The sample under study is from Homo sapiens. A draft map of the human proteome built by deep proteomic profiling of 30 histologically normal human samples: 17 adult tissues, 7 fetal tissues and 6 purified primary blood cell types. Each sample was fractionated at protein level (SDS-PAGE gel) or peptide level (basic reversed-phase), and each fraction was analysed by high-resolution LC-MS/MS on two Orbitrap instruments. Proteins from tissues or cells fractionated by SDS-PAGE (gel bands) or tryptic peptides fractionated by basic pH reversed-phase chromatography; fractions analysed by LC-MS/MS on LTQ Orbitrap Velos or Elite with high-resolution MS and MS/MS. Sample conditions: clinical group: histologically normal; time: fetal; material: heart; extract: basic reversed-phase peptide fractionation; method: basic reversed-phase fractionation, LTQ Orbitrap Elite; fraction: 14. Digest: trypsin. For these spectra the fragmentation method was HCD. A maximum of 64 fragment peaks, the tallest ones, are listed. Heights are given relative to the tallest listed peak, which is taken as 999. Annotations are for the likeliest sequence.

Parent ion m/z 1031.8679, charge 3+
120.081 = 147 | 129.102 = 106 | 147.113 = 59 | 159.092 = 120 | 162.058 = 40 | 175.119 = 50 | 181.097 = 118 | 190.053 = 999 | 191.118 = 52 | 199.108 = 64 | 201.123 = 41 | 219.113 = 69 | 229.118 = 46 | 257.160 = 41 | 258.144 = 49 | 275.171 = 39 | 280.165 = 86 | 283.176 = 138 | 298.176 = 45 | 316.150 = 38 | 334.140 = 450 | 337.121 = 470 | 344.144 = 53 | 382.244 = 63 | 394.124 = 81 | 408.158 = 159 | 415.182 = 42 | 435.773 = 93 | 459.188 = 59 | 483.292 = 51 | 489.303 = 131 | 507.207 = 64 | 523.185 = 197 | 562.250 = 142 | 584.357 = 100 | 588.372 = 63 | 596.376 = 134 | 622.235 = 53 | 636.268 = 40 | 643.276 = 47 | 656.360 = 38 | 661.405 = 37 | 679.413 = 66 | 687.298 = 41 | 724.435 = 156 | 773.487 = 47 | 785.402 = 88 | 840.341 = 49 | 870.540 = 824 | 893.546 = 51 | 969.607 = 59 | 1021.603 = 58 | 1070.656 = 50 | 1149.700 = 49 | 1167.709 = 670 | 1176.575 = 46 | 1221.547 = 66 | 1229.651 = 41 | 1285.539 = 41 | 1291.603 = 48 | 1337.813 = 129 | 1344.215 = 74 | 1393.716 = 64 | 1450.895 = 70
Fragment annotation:
m/z 190.053: b1
m/z 870.540: y8
m/z 1167.709: y11
m/z 337.121: b2
m/z 334.140: int FAD
m/z 523.185: b4
m/z 408.158: b3
m/z 120.081: F immonium
m/z 283.176: int PGK
m/z 596.376: int PGKVTL
m/z 489.303: y4
m/z 1337.813: y13
m/z 181.097: int PT-H2O
m/z 129.102: y1-H2O
m/z 584.357: y11++
m/z 435.773: y8++
m/z 280.165: int PTV-H2O
m/z 394.124: int DYD
m/z 1450.895: y14
m/z 219.113: int FA
m/z 199.108: int PT
m/z 507.207: int DLDY
m/z 588.372: y5
m/z 382.244: int VPGK
m/z 147.113: y1
m/z 459.188: b4-CH4SO
m/z 969.607: y9
m/z 344.144: int DLD
m/z 191.118: int FA-CO
m/z 483.292: int PGKVT
m/z 1070.656: y10
m/z 258.144: y2-NH3
m/z 1149.700: y11-H2O
m/z 773.487: y7
m/z 229.118: int DL
m/z 298.176: int PTV
m/z 415.182: int ADLD
m/z 257.160: y2-H2O
m/z 201.123: int TV
m/z 687.298: b6-CH4SO
m/z 1229.651: y22++
m/z 162.058: a1
m/z 636.268: b5
m/z 275.171: y2
Best match: [Acetyl]-M[Oxidation]FADLDYDIEEDKLGIPTVPGKVTLQK (confident)
Formula: C139H221N31O46S
Precursor error: +6.2 ppm
Protein match: PRKCA-binding protein (PICK1, Q9NRD5)
Protein positions: 1-27
Order not shown by the fragments: D6-K13, G15-I16, G21-K22, T24-L25